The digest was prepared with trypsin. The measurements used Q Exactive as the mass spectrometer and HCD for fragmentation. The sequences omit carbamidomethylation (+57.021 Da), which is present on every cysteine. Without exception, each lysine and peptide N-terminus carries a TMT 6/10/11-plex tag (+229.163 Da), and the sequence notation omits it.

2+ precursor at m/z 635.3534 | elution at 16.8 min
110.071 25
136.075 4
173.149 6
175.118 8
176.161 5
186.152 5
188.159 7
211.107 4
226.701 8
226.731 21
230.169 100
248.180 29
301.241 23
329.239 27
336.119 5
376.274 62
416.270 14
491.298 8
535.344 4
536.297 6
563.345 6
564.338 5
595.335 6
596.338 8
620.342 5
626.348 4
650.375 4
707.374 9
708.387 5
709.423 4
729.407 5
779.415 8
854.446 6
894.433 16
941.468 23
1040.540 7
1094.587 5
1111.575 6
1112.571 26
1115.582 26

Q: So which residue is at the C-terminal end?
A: Lysine, written K.

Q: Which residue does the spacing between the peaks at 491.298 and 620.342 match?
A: The separation is 129.044, consistent with glutamate (E) at residue mass 129.043.

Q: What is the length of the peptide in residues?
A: 7 amino acid residues.

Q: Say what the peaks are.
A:
- y1 +K, 376.274
- y2 +D, 491.298
- y3 +E, 620.342
- y4 +S, 707.374
- y5 +F, 854.446
- y6 +S, 941.468
- b1 +V, 329.239
- b2 +S, 416.270
- b3 +F, 563.345
- b4 +S, 650.375
- b5 +E, 779.415
- b6 +D, 894.433
- a1, 301.241
- a3, 535.344
- prec-H2O 2+, 626.348
- tag ion, 230.169
- y4 isotope, 708.387

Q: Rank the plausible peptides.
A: VSFSEDK [confident]

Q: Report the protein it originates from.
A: Protein arginine N-methyltransferase 2 (At5g65860, Q2V2U9), residues 141 to 147 (other genes whose proteins hold it: 3).

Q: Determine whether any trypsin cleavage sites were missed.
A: Missed cleavages: none.

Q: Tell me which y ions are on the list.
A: y1, y2, y3, y4, y5 and y6.

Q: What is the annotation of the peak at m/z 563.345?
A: That's b3 at m/z 563.345, in other words the first 3 residues (VSF), charge 1+.